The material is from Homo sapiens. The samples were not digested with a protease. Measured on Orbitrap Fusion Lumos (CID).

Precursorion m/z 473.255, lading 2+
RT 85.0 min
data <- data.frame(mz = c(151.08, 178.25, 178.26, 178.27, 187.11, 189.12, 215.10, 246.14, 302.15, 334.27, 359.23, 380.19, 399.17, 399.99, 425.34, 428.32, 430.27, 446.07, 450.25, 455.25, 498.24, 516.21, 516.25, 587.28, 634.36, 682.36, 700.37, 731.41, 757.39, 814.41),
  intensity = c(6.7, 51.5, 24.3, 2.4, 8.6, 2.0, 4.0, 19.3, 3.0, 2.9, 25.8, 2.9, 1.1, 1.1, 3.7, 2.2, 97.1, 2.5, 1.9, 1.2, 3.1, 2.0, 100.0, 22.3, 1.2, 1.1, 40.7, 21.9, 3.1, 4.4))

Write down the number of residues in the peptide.
10 residues.

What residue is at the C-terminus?
L/I, leucine or isoleucine.

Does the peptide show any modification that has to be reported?
Modifications to report: none.

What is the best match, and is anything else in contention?
DVPGFAIGGL
Posterior probability: 99%

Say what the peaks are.
187.11 → a2
189.12 → y2
215.10 → b2
246.14 → y3
302.15 → internal PGF
359.23 → y4
430.27 → y5
498.24 → b5-H2O
516.25 → b5
587.28 → b6
634.36 → y7
682.36 → b7-H2O
700.37 → b7
731.41 → y8
757.39 → b8
814.41 → b9

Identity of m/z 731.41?
The peak at m/z 731.41 is assigned to y8, which represents the last 8 residues (PGFAIGGL), charge 1+.

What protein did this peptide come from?
Queuine tRNA-ribosyltransferase catalytic subunit 1 (QTRT1, Q9BXR0), residues 221 to 230.

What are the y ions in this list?
y2, y3, y4, y5, y7 and y8.

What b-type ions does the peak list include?
b2, b5, b6, b7, b8 and b9.